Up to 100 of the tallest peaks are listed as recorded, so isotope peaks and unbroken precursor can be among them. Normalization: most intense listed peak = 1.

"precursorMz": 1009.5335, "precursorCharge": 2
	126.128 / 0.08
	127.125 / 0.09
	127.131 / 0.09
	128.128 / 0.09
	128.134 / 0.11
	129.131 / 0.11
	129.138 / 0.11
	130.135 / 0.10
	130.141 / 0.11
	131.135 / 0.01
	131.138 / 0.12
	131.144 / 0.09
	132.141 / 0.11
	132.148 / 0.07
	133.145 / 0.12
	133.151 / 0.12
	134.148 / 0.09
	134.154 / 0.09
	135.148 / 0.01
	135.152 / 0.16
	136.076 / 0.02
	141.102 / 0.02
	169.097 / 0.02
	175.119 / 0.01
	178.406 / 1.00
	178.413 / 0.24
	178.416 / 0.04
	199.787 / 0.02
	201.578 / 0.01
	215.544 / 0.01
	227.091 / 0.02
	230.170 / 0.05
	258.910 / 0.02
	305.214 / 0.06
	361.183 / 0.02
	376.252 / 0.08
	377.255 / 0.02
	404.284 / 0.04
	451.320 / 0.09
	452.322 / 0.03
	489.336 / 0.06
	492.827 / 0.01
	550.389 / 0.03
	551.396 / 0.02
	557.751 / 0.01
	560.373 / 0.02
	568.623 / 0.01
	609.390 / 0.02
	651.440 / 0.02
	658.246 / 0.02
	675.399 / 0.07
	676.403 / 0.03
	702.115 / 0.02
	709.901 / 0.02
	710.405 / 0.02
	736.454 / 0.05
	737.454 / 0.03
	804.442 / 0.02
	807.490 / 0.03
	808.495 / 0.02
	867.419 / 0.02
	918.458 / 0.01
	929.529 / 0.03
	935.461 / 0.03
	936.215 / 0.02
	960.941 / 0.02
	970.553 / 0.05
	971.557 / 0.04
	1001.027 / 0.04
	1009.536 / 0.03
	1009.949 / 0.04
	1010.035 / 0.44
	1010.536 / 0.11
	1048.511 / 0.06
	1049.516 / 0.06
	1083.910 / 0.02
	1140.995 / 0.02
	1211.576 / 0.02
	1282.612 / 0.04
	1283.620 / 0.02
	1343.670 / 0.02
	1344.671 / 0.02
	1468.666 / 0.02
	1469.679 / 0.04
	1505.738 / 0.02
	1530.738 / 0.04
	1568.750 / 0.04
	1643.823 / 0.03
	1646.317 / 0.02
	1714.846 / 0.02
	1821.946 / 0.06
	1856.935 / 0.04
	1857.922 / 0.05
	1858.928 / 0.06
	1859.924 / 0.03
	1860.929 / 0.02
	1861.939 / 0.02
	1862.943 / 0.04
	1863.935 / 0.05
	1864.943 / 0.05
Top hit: (tmtpro)-AIADEEDYAGEVK(tmtpro)
Match confidence: secure
Mods: a TMTpro tag on the N-terminus and a TMTpro tag on K13 | Elemental formula: C76[13C]14H142N16[15N]4O31 | Precursor mass error: +1.2 ppm | Intensity explained: 50% | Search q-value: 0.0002 | Neutral mass: 2017.052 Da | Termini: one end was not made by the enzyme
Annotated peaks:
tag reporter: 135.152
tag reporter: 131.138
tag reporter: 133.145
tag reporter: 133.151
tag reporter: 132.141
tag reporter: 129.138
tag reporter: 130.141
tag reporter: 129.131
tag reporter: 128.134
tag reporter: 130.135
tag reporter: 128.128
tag reporter: 127.125
tag reporter: 127.131
y1: 451.320
tag reporter: 131.144
tag reporter: 134.148
tag reporter: 134.154
tag reporter: 126.128
b1: 376.252
tag reporter: 132.148
b4: 675.399
intact tag: 305.214
b7 iso1: 1049.516
b7: 1048.511
b2: 489.336
y4: 736.454
y6: 970.553
p-NH3++: 1001.027
y6 iso1: 971.557
b9: 1282.612
b11 iso1: 1469.679
y5: 807.490
b4 iso1: 676.403
y4 iso1: 737.454
y1 iso1: 452.322
y2: 550.389
p++: 1009.536
y9 iso1: 1344.671
b5: 804.442
b11: 1468.666
b8: 1211.576
y5 iso1: 808.495
b9 iso1: 1283.620
b1 iso1: 377.255
y2 iso1: 551.396
y9: 1343.670
b3: 560.373
immonium Y: 136.076
tag reporter: 135.148
tag reporter: 131.135

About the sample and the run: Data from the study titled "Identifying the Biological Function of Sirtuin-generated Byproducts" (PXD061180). Biological source: Homo sapiens. The sample: strain: HCT116; material: cell lysate; extract: soluble fraction after 48-58 °C heat gradient; multiplexed treatments: water control, O-acetyl-ADP-ribose, ADP-ribose, nicotinamide, NAD, AMP (1 mM each). The peptides result from digestion with trypsin. Instrument = Orbitrap Fusion Lumos; fragmentation = HCD.